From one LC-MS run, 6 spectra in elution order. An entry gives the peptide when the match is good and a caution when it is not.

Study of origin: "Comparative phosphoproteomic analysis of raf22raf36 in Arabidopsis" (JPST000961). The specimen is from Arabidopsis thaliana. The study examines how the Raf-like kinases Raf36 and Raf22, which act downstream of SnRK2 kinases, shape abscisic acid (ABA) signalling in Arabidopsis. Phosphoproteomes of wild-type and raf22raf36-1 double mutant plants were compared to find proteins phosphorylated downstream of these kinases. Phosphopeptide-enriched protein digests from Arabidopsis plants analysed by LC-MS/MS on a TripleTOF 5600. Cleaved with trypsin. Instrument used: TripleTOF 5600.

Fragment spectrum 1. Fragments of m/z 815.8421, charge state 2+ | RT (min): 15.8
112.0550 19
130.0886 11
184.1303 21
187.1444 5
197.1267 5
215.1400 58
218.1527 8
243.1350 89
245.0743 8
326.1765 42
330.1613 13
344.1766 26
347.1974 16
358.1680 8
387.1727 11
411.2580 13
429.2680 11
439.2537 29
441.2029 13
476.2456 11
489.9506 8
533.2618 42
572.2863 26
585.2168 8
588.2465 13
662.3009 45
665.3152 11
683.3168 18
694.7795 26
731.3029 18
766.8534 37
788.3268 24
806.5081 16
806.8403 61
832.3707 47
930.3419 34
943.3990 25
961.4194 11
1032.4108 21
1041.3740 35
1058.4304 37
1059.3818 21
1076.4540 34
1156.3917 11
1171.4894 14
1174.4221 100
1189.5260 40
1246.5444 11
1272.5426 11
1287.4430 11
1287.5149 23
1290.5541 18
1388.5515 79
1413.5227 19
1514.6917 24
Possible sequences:
* LETLDETS[+79.9663]EGEEAK (prob. 60%)
* LETLDET[+79.9663]SEGEEAK (prob. 40%)
Too few site-determining ions to place the modification firmly.
Fragment ions (best match): [(130.0886, "y1-NH3"), (215.1400, "a2"), (218.1527, "y2"), (243.1350, "b2"), (326.1765, "b3-H2O"), (330.1613, "y3-NH3"), (344.1766, "b3"), (347.1974, "y3"), (439.2537, "b4-H2O"), (533.2618, "y5"), (572.2863, "b5"), (662.3009, "y6"), (683.3168, "b6-H2O"), (694.7795, "y12^2"), (766.8534, "prec-H3PO4^2"), (806.8403, "prec-H2O^2"), (832.3707, "y8-H3PO4"), (930.3419, "y8"), (961.4194, "y9-H3PO4"), (1041.3740, "y9-H2O"), (1059.3818, "y9"), (1076.4540, "y10-H3PO4"), (1156.3917, "y10-H2O"), (1174.4221, "y10"), (1189.5260, "y11-H3PO4"), (1287.5149, "y11"), (1290.5541, "y12-H3PO4"), (1388.5515, "y12"), (1413.5227, "b12")]

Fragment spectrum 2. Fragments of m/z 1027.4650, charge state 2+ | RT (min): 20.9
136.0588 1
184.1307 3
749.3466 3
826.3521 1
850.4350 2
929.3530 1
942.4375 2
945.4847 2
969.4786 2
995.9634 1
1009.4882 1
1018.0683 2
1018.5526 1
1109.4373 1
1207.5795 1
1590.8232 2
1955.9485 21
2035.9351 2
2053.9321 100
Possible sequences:
* YSDVQRPVS[+79.9663]GSGVASSYSK (prob. 30%)
* YSDVQRPVSGSGVASSYS[+79.9663]K (prob. 5%)
* YSDVQRPVSGS[+79.9663]GVASSYSK (prob. 5%)
* YSDVQRPVSGSGVASS[+79.9663]YSK (prob. 5%)
* other (prob. 55%)
Too few site-determining ions to place the modification firmly.
Fragment ions (best match): [(749.3466, "b6"), (942.4375, "y10"), (945.4847, "b8"), (1109.4373, "y11"), (1207.5795, "y13-H3PO4"), (1590.8232, "y16-H3PO4"), (2053.9321, "prec")]

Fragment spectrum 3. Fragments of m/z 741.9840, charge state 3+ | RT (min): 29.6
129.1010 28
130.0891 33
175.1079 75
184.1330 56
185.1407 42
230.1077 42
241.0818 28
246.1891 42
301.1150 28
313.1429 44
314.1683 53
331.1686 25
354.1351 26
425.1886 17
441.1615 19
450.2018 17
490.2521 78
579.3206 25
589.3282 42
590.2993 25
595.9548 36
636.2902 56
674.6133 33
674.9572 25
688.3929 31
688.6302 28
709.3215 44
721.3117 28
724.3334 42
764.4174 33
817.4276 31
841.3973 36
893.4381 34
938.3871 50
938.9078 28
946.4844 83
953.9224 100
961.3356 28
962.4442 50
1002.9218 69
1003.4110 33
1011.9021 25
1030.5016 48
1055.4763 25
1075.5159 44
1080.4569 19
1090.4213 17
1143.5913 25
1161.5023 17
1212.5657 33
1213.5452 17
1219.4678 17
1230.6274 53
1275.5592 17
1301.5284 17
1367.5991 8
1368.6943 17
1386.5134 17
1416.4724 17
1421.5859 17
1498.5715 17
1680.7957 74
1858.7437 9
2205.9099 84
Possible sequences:
* TTQEES[+79.9663]QQHEEEVVDEVK (prob. 75%)
* TT[+79.9663]QEESQQHEEEVVDEVK (prob. 10%)
* T[+79.9663]TQEESQQHEEEVVDEVK (prob. 5%)
Too few site-determining ions to place the modification firmly.
Fragment ions (best match): [(129.1010, "y1-H2O"), (175.1079, "a2"), (490.2521, "y4"), (589.3282, "y5"), (674.6133, "y16^3"), (688.3929, "y6"), (709.3215, "prec-H3PO4^3"), (817.4276, "y7"), (938.3871, "y15-H2O^2"), (946.4844, "y8"), (962.4442, "y16-H3PO4^2"), (1002.9218, "y16-NH3^2"), (1075.5159, "y9"), (1212.5657, "y10")]

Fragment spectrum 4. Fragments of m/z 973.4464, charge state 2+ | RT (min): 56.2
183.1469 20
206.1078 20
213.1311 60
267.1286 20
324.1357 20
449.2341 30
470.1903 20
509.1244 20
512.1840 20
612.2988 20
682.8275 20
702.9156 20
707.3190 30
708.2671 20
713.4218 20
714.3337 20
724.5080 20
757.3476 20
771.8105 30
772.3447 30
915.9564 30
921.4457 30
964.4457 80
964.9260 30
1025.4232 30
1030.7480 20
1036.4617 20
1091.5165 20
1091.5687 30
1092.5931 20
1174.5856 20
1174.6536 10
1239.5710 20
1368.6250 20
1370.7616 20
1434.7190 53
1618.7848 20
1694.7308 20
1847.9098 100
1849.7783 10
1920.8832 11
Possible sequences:
* TKDS[+79.9663]PVM[+15.9949]GLLTEENTSK (prob. 80%)
* T[+79.9663]KDSPVM[+15.9949]GLLTEENTSK (prob. 10%)
Too few site-determining ions to place the modification firmly.
Fragment ions (best match): [(449.2341, "y4"), (512.1840, "b4"), (707.3190, "y6"), (757.3476, "b7-H3PO4"), (921.4457, "y8"), (964.4457, "prec-H2O^2"), (964.9260, "prec-NH3^2"), (1025.4232, "b9"), (1091.5687, "y10"), (1239.5710, "b11"), (1368.6250, "b12"), (1434.7190, "y13"), (1618.7848, "y15-H3PO4"), (1694.7308, "b15-H2O")]

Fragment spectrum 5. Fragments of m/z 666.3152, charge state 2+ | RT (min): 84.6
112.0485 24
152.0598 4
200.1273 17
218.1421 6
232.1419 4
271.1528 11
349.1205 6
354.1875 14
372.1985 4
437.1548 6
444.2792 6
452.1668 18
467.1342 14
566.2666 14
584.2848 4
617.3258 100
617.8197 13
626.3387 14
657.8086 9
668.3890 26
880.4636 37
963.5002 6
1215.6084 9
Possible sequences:
* NRT[+79.9663]PDSHLVGR (prob. 90%)
Fragment ions: [(232.1419, "y2"), (271.1528, "b2"), (354.1875, "b3-H3PO4"), (452.1668, "b3"), (566.2666, "b5-H3PO4"), (617.3258, "prec-H3PO4^2"), (657.8086, "prec-NH3^2"), (668.3890, "y6"), (880.4636, "y8"), (963.5002, "y9-H3PO4")]

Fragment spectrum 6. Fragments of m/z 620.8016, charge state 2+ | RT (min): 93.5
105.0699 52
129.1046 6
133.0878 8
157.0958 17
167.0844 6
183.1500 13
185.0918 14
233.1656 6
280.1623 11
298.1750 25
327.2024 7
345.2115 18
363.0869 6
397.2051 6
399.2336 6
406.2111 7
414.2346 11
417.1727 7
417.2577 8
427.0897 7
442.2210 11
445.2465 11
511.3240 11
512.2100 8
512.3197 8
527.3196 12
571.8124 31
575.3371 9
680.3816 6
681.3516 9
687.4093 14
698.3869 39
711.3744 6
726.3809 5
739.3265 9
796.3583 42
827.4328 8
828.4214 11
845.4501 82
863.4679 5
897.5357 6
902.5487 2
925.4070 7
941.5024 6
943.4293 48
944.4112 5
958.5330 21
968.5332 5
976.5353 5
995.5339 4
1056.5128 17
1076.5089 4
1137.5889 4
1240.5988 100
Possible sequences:
* SPIFGNLS[+79.9663]PTK (prob. 98%)
Fragment ions: [(157.0958, "a2"), (167.0844, "b2-H2O"), (185.0918, "b2"), (280.1623, "b3-H2O"), (298.1750, "b3"), (327.2024, "y3-H2O"), (345.2115, "y3"), (414.2346, "y4-H3PO4"), (445.2465, "b4"), (512.2100, "y4"), (527.3196, "y5-H3PO4"), (571.8124, "prec-H3PO4^2"), (698.3869, "y7-H3PO4"), (711.3744, "b7-H2O"), (739.3265, "y6"), (796.3583, "y7"), (845.4501, "y8-H3PO4"), (925.4070, "y8-H2O"), (943.4293, "y8"), (958.5330, "y9-H3PO4"), (1056.5128, "y9"), (1240.5988, "prec")]